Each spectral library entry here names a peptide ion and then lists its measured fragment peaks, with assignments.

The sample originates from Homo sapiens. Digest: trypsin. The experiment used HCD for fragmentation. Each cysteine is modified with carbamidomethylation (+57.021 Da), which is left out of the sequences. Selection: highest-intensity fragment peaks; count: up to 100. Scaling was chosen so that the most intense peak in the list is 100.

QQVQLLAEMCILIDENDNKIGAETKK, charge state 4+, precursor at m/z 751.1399
120.080 21
129.102 100 y1-H2O
130.086 16 y1-NH3
133.043 27 C(cam) immonium
136.075 24
147.113 34 y1
149.074 11
157.133 14 internal LA-CO
173.091 10 internal AE-CO
175.119 14
183.112 9
185.128 12 internal LA
199.180 44 internal LL-CO
201.087 32 internal AE
201.123 11 internal ID-CO
217.081 10 internal DE-CO
227.175 24 internal LL
228.133 15 internal QV
229.118 10 internal ID
230.149 21 internal TK
240.098 18 b2-NH3
245.077 10 internal DE
246.126 49 internal CI-CO
257.124 14 b2
274.121 37 internal CI
275.207 16 y2
292.078 26 internal MC
311.171 12
314.171 9 internal LAE
332.109 16
338.181 9 b3-H2O
339.166 22 b3-NH3
341.219 9 internal VQL
342.202 9 internal LID
355.712 21
356.192 14 b3
358.161 9 internal IDE
376.255 25 y3
387.205 36 internal CIL
391.231 16
403.109 12 internal EMC-H2O
405.161 19 internal MCI
421.120 10 internal EMC
445.155 19
455.751 12
466.239 10 b4-H2O
467.224 29 b4-NH3
474.146 12 internal DEND
484.251 23 b4
497.270 9
505.296 9 y4
555.781 9
579.326 18 b5-H2O
580.307 37 b5-NH3
582.358 9
597.334 51 b5
609.324 11 y11++
633.354 55 y6
673.850 17 y12++
674.348 19 y12++ isotope
692.407 13 b6-H2O
693.392 21 b6-NH3
694.882 9
710.419 42 b6
731.361 57 y13++
745.443 10
746.440 24 y7
763.442 15 b7-H2O
764.431 12 b7-NH3
779.894 9
780.396 10
781.454 34 b7
787.903 53 y14++
829.365 12
835.942 14
844.445 75 y15++
873.536 11
874.535 14 y8
892.483 16 b8-H2O
900.986 32 y16++
901.487 43 y16++ isotope
907.934 12
910.498 39 b8
942.445 10
944.568 9
981.001 21 y17++
988.579 18 y9
989.015 9
1041.530 10 b9
1046.517 11 y18++
1103.596 13 y10
1111.555 9
1201.570 9 b10
1217.640 11 y11
1233.673 10
1316.613 9
1346.699 15 y12
1444.689 9 y13-NH3
1461.717 43 y13
1574.798 15 y14
Assignment confidence: almost certain

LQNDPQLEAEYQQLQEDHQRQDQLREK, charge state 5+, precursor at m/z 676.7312
101.071 23 Q immonium
102.055 40 E immonium
115.087 12
129.066 6
131.118 13
136.076 84 Y immonium
155.081 10
173.092 23 internal EA-CO
181.097 13
183.076 11 internal EA-H2O
197.128 7
201.087 33 internal EA
214.155 6 a2
215.139 15 internal LE-CO
225.123 13 b2-NH3
226.118 38 internal PQ
240.098 6
242.150 50 b2
243.133 24 internal LE
247.108 10
257.124 7 internal QQ
262.129 8
265.118 9
275.102 10
284.639 8
292.129 28 internal YQ
293.155 15
312.118 8 internal EAE-H2O
314.170 7 internal LEA
330.129 11 internal EAE
339.202 11 internal PQL
340.157 8
348.669 16
356.192 8 b3
358.135 7 internal QND
364.151 6 internal AEY
403.161 10
405.211 13
420.189 8 internal YQQ
438.160 7
454.189 12 b4-NH3
468.245 10 internal PQLE
469.732 7
471.219 97 b4
536.791 6 y8++
551.244 6 b5-NH3
568.272 14 b5
585.299 30
600.826 11 y9++
608.308 13 y14+++
644.991 10
645.321 32
650.995 11 y15+++
668.328 8 internal PQLEAE
669.354 44 y10++
673.400 20 y5
679.306 13 b6-NH3
682.004 7
682.335 14
687.680 16
688.009 48
693.681 14 y16+++
696.330 100 b6
724.103 6
724.346 6
726.868 14 y11++
728.360 14
728.607 9
736.357 9
742.360 9
748.036 50 y17+++
779.368 6
785.048 14
785.380 23
791.052 24 y18+++
791.385 55 y12++
803.056 5
809.056 10
809.406 35
809.724 8
814.730 50 y19+++
846.070 7
846.406 13 y13-H2O++
851.741 18
852.073 32
855.418 43 y13++
857.744 25 y20+++
883.764 6
895.439 13 y21+++
903.444 10 y14-NH3++
911.959 46 y14++
921.430 7 b8-NH3
938.456 11 b8
966.984 7 y15-H2O++
967.478 21 y15-NH3++
975.989 39 y15++
1031.510 12 y16-NH3++
1040.022 19 y16++
1121.548 17 y17++
1222.096 6
Assignment confidence: almost certain